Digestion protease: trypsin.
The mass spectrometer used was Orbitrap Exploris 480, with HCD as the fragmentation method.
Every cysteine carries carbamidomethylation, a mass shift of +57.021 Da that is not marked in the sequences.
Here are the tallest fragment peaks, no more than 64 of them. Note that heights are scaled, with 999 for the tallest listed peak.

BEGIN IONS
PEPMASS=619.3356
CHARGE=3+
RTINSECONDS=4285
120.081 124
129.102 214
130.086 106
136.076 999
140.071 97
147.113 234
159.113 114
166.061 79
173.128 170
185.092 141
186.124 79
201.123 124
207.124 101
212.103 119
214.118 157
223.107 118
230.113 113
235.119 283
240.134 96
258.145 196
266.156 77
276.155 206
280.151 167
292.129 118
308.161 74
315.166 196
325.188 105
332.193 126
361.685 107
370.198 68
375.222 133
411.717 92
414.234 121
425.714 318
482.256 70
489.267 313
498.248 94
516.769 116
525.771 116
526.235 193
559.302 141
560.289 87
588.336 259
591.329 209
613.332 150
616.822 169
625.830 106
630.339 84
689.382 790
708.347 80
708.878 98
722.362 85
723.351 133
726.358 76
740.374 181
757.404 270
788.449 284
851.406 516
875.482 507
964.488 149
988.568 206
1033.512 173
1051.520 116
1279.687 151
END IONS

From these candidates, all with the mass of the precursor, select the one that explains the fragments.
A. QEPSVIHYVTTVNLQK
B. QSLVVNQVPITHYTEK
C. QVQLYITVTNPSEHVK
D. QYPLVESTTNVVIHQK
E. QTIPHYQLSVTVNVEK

The answer is E. Per candidate, the matched b and y ions number 1 for A, 2 for B, 1 for C, 2 for D and 14 for E.

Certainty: 0.99
Fragment ions:
y1 147.113
y2 276.155
y3 375.222
y4 489.267
y5 588.336
y6 689.382
y7 788.449
y8 875.482
y9 988.568
y11 1279.687
y12(2+) 708.878
y13(2+) 757.404
b2 230.113
b6 740.374
y1-H2O 129.102
y1-NH3 130.086
y2-H2O 258.145
b2-H2O 212.103
b3-H2O 325.188
b5-H2O 559.302
b5-H2O(2+) 280.151
b6-H2O 722.362
b6-NH3 723.351
b6-H2O(2+) 361.685
b7-NH3 851.406
b7-H2O(2+) 425.714
b8-NH3 964.488
b8-H2O(2+) 482.256
b9-NH3 1051.520
b9-H2O(2+) 525.771
b11-H2O(2+) 625.830
parent-H2O(3+) 613.332
int(LS-CO) 173.128
int(VN-CO) 186.124
int(LS) 201.123
int(PH-CO) 207.124
int(VN) 214.118
int(PH) 235.119
int(YQ) 292.129
int(TVN) 315.166
int(VTVN) 414.234
int(PHYQLS) 726.358
Y immonium 136.076